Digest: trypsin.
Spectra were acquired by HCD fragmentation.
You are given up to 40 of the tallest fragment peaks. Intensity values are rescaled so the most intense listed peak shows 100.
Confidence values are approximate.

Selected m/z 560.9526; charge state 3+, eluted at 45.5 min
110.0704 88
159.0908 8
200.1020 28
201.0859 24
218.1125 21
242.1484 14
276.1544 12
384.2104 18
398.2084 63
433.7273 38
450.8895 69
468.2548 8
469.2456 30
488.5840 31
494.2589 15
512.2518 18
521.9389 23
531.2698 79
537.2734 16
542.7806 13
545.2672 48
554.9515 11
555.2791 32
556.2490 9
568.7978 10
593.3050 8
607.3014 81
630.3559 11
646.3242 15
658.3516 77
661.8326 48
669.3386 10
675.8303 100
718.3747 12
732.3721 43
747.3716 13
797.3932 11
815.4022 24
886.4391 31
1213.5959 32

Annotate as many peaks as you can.
y2 (218.1125); y4 (468.2548); y7 (815.4022); y8 (886.4391); y9(2+) (512.2518); y10(2+) (568.7978); b5 (545.2672); b6 (658.3516); b7(2+) (398.2084); b8(2+) (433.7273); b9(2+) (469.2456); b10(2+) (542.7806); b11 (1213.5959); b11(2+) (607.3014); b12(2+) (675.8303); b13(2+) (732.3721); y2-17 (201.0859); y7-18 (797.3932); b4-17(2+) (200.1020); a6 (630.3559); prec-18(3+) (554.9515); prec-17(3+) (555.2791); LQ internal (242.1484); imm. H (110.0704)

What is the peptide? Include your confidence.
RTSAELHAAFEHLQA, probability 0.99

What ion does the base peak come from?
The peak at m/z 675.8303 is the ion b12(2+), which here means the first 12 residues (RTSAELHAAFEH), charge 2+.

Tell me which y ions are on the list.
y2, y4, y7, y8, y9 and y10.